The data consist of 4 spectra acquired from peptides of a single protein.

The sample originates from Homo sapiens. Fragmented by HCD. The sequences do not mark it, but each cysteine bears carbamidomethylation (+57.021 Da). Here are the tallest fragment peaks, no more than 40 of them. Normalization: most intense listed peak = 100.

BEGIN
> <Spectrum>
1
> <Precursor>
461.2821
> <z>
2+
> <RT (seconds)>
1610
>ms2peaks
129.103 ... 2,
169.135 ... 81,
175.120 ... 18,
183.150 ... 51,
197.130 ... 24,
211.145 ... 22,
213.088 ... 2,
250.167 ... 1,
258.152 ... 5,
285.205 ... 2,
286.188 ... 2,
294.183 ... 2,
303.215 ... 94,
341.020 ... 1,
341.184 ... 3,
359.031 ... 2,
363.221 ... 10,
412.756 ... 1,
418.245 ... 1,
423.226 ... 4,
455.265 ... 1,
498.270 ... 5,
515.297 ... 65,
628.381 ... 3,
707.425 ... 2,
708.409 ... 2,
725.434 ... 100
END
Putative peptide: PVPIPDKR
Probability: 99%
Fragment assignments: 169.135 -> a2, 175.120 -> y1, 183.150 -> internal PI-CO, 197.130 -> b2, 211.145 -> internal PI, 213.088 -> internal PD, 258.152 -> y4^2+, 285.205 -> y2-H2O, 286.188 -> y2-NH3, 294.183 -> b3, 303.215 -> y2, 341.184 -> internal PDK, 363.221 -> y6^2+, 412.756 -> y7^2+, 418.245 -> y3, 423.226 -> internal PIPD, 498.270 -> y4-NH3, 515.297 -> y4, 628.381 -> y5, 707.425 -> y6-H2O, 708.409 -> y6-NH3, 725.434 -> y6

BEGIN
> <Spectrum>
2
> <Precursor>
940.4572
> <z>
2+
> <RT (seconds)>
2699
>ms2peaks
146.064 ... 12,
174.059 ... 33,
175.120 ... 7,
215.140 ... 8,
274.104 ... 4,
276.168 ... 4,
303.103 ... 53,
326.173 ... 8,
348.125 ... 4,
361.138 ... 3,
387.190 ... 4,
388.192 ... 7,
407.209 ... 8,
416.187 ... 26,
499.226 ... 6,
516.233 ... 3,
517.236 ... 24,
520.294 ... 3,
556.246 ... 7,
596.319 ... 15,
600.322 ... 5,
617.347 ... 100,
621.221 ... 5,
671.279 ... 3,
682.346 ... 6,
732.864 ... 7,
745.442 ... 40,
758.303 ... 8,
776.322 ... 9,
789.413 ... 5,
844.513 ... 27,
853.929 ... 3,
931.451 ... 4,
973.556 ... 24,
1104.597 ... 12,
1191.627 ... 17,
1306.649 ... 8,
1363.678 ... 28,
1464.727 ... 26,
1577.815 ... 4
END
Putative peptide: (ac)-MELTGDSMEVKPIMTR
Probability: 99%
Fragment assignments: 146.064 -> a1, 174.059 -> b1, 175.120 -> y1, 215.140 -> internal LT, 274.104 -> internal TGD, 276.168 -> y2, 303.103 -> b2, 348.125 -> internal SME, 361.138 -> internal TGDS, 387.190 -> internal LTGD, 388.192 -> a3, 407.209 -> y3, 416.187 -> b3, 499.226 -> b4-H2O, 517.236 -> b4, 520.294 -> y4, 556.246 -> b5-H2O, 596.319 -> y10^2+, 600.322 -> y5-NH3, 617.347 -> y5, 671.279 -> b6-H2O, 682.346 -> y12^2+, 732.864 -> y13^2+, 745.442 -> y6, 758.303 -> b7-H2O, 776.322 -> b7, 789.413 -> y14^2+, 844.513 -> y7, 853.929 -> y15^2+, 931.451 -> prec-H2O^2+, 973.556 -> y8, 1104.597 -> y9, 1191.627 -> y10, 1306.649 -> y11, 1363.678 -> y12, 1464.727 -> y13, 1577.815 -> y14

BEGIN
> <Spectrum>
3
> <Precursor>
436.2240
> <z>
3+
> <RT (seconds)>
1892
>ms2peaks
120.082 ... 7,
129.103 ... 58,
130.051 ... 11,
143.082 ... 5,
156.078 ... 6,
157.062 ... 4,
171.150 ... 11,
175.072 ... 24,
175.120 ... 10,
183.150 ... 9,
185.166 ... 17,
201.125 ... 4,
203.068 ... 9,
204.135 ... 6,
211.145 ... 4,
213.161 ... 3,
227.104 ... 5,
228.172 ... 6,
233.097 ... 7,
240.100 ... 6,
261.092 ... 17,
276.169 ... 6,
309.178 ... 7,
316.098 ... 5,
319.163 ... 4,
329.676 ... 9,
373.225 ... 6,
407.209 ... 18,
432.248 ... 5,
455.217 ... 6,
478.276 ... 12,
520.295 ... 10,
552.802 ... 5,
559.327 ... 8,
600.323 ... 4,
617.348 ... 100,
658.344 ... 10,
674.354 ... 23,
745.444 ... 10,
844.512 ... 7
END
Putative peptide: DSMEVKPIMTR
Probability: 99%
Fragment assignments: 175.072 -> a2, 175.120 -> y1, 183.150 -> internal PI-CO, 203.068 -> b2, 211.145 -> internal PI, 228.172 -> internal VK, 233.097 -> internal MT, 261.092 -> internal ME, 276.169 -> y2, 309.178 -> y5^2+, 316.098 -> b3-H2O, 373.225 -> y6^2+, 407.209 -> y3, 478.276 -> y8-H2O^2+, 520.295 -> y4, 552.802 -> y9^2+, 600.323 -> y5-NH3, 617.348 -> y5, 745.444 -> y6, 844.512 -> y7

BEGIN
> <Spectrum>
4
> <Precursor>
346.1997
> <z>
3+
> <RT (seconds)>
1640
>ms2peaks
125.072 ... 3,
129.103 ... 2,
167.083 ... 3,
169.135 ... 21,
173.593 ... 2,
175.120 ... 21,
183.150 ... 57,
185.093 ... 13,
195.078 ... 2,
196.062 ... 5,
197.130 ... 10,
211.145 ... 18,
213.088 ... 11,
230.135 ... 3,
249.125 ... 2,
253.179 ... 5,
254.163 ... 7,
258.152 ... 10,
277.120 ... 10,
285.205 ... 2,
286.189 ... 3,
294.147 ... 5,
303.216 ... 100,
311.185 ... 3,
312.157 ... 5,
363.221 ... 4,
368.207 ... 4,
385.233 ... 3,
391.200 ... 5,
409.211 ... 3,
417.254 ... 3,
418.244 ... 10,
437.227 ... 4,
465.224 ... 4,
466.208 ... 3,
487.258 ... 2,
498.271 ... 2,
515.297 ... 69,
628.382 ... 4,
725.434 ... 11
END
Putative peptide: DPVPIPDKR
Probability: 99%
Fragment assignments: 169.135 -> internal PV-CO, 175.120 -> y1, 183.150 -> internal PI-CO, 185.093 -> a2, 195.078 -> b2-H2O, 197.130 -> internal PV, 211.145 -> internal PI, 213.088 -> b2, 258.152 -> y4^2+, 285.205 -> y2-H2O, 286.189 -> y2-NH3, 294.147 -> b3-H2O, 303.216 -> y2, 312.157 -> b3, 363.221 -> y6^2+, 391.200 -> b4-H2O, 409.211 -> b4, 418.244 -> y3, 498.271 -> y4-NH3, 515.297 -> y4, 628.382 -> y5, 725.434 -> y6

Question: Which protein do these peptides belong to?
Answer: Sin3 histone deacetylase corepressor complex component SDS3 (SUDS3, Q9H7L9).

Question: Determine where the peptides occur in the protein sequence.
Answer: MELTGDSMEVKPIMTR (168-183), DSMEVKPIMTR (173-183), DPVPIPDKR (191-199), PVPIPDKR (192-199).

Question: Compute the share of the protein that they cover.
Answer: The coverage comes to 25 of 328 residues, or 8%.